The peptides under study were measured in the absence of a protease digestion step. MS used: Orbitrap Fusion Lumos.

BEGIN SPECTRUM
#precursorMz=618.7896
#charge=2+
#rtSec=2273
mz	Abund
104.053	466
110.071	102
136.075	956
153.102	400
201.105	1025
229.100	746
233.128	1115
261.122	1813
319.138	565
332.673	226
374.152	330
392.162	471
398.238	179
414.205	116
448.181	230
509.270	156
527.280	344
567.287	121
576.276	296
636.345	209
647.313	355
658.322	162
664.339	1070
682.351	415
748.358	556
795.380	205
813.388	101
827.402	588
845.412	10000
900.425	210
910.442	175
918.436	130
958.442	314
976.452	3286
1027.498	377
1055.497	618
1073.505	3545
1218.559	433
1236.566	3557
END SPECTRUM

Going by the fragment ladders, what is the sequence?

Since the precursor at m/z 618.7896 has charge 2+, its neutral mass is 1235.565 Da.

y ions read from the C-terminal end; the starting point is water plus a proton (19.018):
y2 319.138: +300.120 = a gap that fits H + Y, or N + W (order open)
y3 448.181: +129.043 = E
y4 576.276: +128.095 = K
y5 647.313: +71.037 = A
y6 748.358: +101.045 = T
y7 845.412: +97.054 = P
y8 976.452: +131.040 = M
y9 1073.505: +97.053 = P
Mass difference, last y ion to MH+: 163.07 = Y

b fragments, read from the N-terminus, starting with one proton (1.007):
b2 261.122: +260.115 = a gap that fits L/I + M(+15.99), or P + Y (order open)
b3 392.162: +131.040 = M
b ion 918.436: +526.274 = unidentified residues
b ion 1055.497: +137.061 = H
From the last b ion up to MH+ less water: 163.06 = Y

matched_peptide = YPMPTAKEHY; calculated_mass = 1235.564 Da.

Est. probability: 0.99
Identified fragments:
104.053,immonium M
110.071,immonium H
136.075,immonium Y
201.105,int. PM-28
229.100,int. PM
233.128,a2
261.122,b2
319.138,y2
374.152,b3-18
392.162,b3
398.238,int. PTAK
414.205,y7-18^2+
448.181,y3
527.280,int. PTAKE
576.276,y4
647.313,y5
664.339,int. PTAKEH
748.358,y6
827.402,y7-18
845.412,y7
900.425,b8-18
918.436,b8
958.442,y8-18
976.452,y8
1027.498,a9
1055.497,b9
1073.505,y9
1236.566,prec